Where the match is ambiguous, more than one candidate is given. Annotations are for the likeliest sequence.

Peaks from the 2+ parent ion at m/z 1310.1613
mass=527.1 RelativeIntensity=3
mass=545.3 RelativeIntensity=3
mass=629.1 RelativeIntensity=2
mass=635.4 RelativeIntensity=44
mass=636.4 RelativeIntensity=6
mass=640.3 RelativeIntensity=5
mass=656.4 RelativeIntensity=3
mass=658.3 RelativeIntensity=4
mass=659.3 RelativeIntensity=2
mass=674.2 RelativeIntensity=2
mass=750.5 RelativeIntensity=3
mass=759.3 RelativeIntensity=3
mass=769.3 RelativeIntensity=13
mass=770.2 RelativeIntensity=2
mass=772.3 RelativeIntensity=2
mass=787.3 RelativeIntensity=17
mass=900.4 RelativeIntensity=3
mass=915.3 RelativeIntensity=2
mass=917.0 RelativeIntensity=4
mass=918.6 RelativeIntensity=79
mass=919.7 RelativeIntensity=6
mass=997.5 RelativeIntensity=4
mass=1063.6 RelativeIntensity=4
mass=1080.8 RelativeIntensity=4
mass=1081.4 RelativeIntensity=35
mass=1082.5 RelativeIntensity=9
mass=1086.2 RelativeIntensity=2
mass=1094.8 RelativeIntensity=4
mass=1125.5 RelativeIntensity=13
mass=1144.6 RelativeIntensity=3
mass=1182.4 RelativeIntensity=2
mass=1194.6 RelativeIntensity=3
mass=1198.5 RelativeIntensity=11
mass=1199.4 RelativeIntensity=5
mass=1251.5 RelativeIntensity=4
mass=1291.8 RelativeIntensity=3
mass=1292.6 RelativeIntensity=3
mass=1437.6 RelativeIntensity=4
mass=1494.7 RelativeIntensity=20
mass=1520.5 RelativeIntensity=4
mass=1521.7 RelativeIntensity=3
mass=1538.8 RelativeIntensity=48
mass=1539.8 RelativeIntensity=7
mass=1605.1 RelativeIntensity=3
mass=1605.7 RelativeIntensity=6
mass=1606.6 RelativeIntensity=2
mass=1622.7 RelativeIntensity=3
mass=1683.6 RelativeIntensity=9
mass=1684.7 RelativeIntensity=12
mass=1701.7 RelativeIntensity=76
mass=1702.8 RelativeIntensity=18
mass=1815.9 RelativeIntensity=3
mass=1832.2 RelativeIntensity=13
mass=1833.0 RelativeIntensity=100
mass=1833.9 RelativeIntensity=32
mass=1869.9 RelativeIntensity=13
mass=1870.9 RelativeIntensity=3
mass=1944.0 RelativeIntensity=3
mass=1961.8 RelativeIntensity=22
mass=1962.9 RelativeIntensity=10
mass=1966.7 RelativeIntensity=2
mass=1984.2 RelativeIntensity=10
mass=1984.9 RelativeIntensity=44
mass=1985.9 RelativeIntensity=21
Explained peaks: 635.4 -> y5+, 750.5 -> y6+ +D, 918.6 -> y8+ +PA, 1081.4 -> y9+ +Y, 1194.6 -> y10+ +I, 1251.5 -> y11+ +G, 1437.6 -> y13+ +EG, 1494.7 -> y14+ +G, 1622.7 -> y15+ +Q, 1833.0 -> y17+ +PI, 917.0 -> y17++, 1961.8 -> y18+ +E, 545.3 -> b5+, 658.3 -> b6+ +L, 787.3 -> b7+ +E, 997.5 -> b9+ +PI, 1125.5 -> b10+ +Q, 1182.4 -> b11+ +G, 1538.8 -> b15+, 1701.7 -> b16+ +Y, 1869.9 -> b18+ +PA, 1984.9 -> b19+ +D, 900.4 -> y8-H2O+, 1605.7 -> y15-NH3+, 1815.9 -> y17-NH3+, 1944.0 -> y18-H2O+, 527.1 -> b5-H2O+, 640.3 -> b6-H2O+, 769.3 -> b7-H2O+, 1684.7 -> b16-NH3+, 759.3 -> a7+, 636.4 -> y5+ 13C, 770.2 -> b7-H2O+ 13C, 919.7 -> y8+ 13C, 1082.5 -> y9+ 13C, 1539.8 -> b15+ 13C, 1606.6 -> y15-NH3+ 13C, 1702.8 -> b16+ 13C, 1833.9 -> y17+ 13C, 1870.9 -> b18+ 13C, 1962.9 -> y18+ 13C, 1985.9 -> b19+ 13C
Match: TC[+57.0215]GIILEPIQGEGGIYPADPDYLK [99%]
Elemental formula: C118H183N27O38S; Mass error: +5.4 ppm; Backbone bonds with an ion: 12 of 23; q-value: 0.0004; Neutral mass: 2618.308 Da

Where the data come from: The study covers Acetobacterium wieringae and Anaerotignum neopropionicum DSM 3847. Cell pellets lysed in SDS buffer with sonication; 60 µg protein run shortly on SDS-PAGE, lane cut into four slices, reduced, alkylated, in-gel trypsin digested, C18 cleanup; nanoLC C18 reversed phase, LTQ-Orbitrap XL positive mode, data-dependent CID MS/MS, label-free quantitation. The sample: strain: Acetobacterium wieringae strain JM + Anaerotignum neopropionicum DSM 3847; material: cell pellet; treatment: carbon monoxide with 20 mM acetate; medium: basal medium with 1 mM formate, 0.1 g/L yeast extract, 20 mM acetate, CO/N2/CO2 (50:30:20) headspace; time: day 4; extract: SDS lysate, in-gel trypsin digest; fraction: gel slice 2. The protein sample was treated with trypsin for digestion. The fragments were produced by CID. The fragment scans are low resolution (about ±0.5 m/z).